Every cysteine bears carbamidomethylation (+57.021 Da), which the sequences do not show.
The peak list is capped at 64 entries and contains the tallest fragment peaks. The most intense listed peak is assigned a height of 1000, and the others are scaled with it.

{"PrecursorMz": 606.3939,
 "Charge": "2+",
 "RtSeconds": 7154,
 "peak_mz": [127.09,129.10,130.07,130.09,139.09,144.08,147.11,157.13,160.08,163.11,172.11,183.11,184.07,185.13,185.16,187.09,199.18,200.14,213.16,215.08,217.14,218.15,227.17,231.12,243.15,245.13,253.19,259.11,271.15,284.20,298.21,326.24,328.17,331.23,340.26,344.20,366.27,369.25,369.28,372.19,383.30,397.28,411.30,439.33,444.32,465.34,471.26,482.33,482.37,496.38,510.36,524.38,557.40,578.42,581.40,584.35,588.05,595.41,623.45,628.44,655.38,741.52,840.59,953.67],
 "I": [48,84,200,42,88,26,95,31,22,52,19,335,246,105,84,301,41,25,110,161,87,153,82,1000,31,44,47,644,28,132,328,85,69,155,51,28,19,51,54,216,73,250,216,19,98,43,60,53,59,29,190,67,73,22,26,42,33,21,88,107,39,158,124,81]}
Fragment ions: y1 at 147.11; y2 at 218.15; y3 at 331.23; y4 at 444.32; y5 at 557.40; y6 at 628.44; y7 at 741.52; y8 at 840.59; y9 at 953.67; b2 at 259.11; b3 at 372.19; b4 at 471.26; b5 at 584.35; b6 at 655.38; y1-18 at 129.10; y1-17 at 130.09; y2-18 at 200.14; a2 at 231.12; a3 at 344.20; int LA-28 at 157.13; int LA at 185.13; int LV-28 at 185.16; int LL-28 at 199.18; int LV at 213.16; int ML-28 at 217.14; int LL at 227.17; int ML at 245.13; int VLA at 284.20; int LAL at 298.21; int LVL at 326.24; int LLL at 340.26; int LVLA at 397.28; int LALL at 411.30
Best candidate: (+26)-TMLVLALLLAK (prob. 0.85) or anything else (prob. 0.15)
Modifications: an acetaldehyde adduct on the N-terminus | Theoretical neutral mass: 1210.7723 Da | Mass error: +0.8 ppm | Share of listed intensity explained: 66% | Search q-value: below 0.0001 | Source protein: BH3-interacting domain death agonist (BID, P55957) | Organism: Homo sapiens | Order taken from the database: T1-M2

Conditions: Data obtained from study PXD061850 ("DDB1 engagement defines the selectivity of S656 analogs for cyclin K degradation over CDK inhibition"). Biological source: Homo sapiens. Sample conditions: strain: OCI-AML5; material: cells. Cleaved with trypsin. These are HCD spectra acquired on Q Exactive HF.